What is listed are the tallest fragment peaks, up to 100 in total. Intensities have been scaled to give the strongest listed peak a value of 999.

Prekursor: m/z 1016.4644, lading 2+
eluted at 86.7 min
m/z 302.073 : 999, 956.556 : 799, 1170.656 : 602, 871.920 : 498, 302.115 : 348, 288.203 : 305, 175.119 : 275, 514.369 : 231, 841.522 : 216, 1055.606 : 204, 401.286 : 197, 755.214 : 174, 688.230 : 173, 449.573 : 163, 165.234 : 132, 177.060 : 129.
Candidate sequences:
- DSSPDDNMDVDAQQLILR (99%)
Formula: C82H134N24O34S
Theoretical neutral mass: 2030.9215 Da
Cleavages seen: 9 of 17
Peak identities:
y1	175.119
y2	288.203
y3	401.286
y4	514.369
y7	841.522
y15++	871.920
y8	956.556
y9	1055.606
y10	1170.656

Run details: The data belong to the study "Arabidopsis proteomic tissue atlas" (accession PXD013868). Organism of origin: Arabidopsis thaliana. Recorded for this sample: strain: Columbia-0; genotype: wild type. Digested with trypsin. Note that the data were acquired on Q Exactive HF with HCD fragmentation.